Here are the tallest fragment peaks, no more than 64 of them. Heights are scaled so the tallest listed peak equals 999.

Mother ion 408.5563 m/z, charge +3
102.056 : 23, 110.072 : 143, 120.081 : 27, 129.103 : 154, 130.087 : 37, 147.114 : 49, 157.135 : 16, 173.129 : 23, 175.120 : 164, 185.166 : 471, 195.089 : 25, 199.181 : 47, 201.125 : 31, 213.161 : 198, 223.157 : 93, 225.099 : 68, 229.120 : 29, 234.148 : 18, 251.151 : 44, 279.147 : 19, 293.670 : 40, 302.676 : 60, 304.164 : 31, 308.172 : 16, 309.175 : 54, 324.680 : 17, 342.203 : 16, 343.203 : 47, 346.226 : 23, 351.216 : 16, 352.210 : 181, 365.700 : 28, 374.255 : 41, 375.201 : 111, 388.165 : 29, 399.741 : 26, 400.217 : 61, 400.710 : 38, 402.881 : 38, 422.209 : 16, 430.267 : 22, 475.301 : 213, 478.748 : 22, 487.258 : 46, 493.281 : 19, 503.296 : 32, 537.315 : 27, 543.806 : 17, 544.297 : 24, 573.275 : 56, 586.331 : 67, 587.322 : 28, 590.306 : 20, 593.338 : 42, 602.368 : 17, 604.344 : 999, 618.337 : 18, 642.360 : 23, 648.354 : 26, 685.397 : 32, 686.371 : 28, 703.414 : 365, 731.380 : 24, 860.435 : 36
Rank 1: HILENNKAER
Certainty: 0.99
Theoretical neutral mass: 1222.6418 Da
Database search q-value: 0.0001
Source protein: Sporulation transcriptional regulator SpoIIID (DEACI_0347, A0A8S0X326)
Residues: 58-67
Observed mass: 1222.647 Da
Fragment matches:
| m/z | ion |
|---|---|
| 102.056 | imm. E |
| 110.072 | imm. H |
| 175.120 | y1 |
| 223.157 | a2 |
| 251.151 | b2 |
| 304.164 | y2 |
| 309.175 | y5^2+ |
| 346.226 | b3-18 |
| 375.201 | y3 |
| 402.881 | p-17^3+ |
| 422.209 | y7-17^2+ |
| 478.748 | y8-17^2+ |
| 487.258 | y8^2+ |
| 493.281 | b4 |
| 503.296 | y4 |
| 543.806 | y9^2+ |
| 590.306 | b5-17 |
| 731.380 | y6 |
| 860.435 | y7 |
Looks chimeric with: IVETAKR/2 at m/z 408.75, with b2 213.161, b3 342.203, y3 374.255, y4 475.301, y5 604.344, y6 703.414

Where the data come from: Derived from Acididesulfobacillus acetoxydans. Sample conditions: strain: DSM 29876; material: cells; medium: anoxic basal medium with glycerol and yeast extract; time: mid-exponential phase; treatment: sulfate as electron acceptor (20 mM sulfate). Proteolysis was carried out with trypsin. MS instrument: Orbitrap Exploris 480 | fragmentation: HCD.